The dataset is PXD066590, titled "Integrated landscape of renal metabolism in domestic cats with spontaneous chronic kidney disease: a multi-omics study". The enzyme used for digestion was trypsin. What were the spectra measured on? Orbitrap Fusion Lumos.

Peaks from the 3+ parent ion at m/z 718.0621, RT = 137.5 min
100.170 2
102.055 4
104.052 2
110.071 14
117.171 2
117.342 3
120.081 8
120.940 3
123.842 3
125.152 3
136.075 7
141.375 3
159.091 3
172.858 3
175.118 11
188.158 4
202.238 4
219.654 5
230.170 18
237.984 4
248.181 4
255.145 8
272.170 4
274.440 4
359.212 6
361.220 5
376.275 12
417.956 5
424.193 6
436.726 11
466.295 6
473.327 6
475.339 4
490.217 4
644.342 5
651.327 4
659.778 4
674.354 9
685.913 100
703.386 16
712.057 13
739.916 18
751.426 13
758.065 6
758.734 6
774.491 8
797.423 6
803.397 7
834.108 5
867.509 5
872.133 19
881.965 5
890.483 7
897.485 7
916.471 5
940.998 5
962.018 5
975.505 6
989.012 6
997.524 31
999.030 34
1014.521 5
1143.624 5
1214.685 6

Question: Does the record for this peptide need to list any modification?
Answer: Yes: a TMT 6/10/11-plex tag on the N-terminus and a TMT 6/10/11-plex tag on K8.

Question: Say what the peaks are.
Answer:
175.118: y1 +R
272.170: y2 +P
651.327: y5 +FMT
739.916: y10^2
797.423: y11^2 +D
897.485: y13^2 +VT
359.212: b1 +(tmt)-E
674.354: b4 +VTD
803.397: b5 +E
916.471: b6 +I
751.426: b9^2 +VK(tmt)E
890.483: b11^2 +FM
940.998: b12^2 +T
255.145: y2-NH3
881.965: b11-NH3^2
712.057: p-H2O^3
102.055: immonium E
104.052: immonium M
120.081: immonium F
230.170: cleaved tag

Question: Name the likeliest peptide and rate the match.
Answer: (tmt)-EVTDEIVK(tmt)EFMTPR (secure, 99%)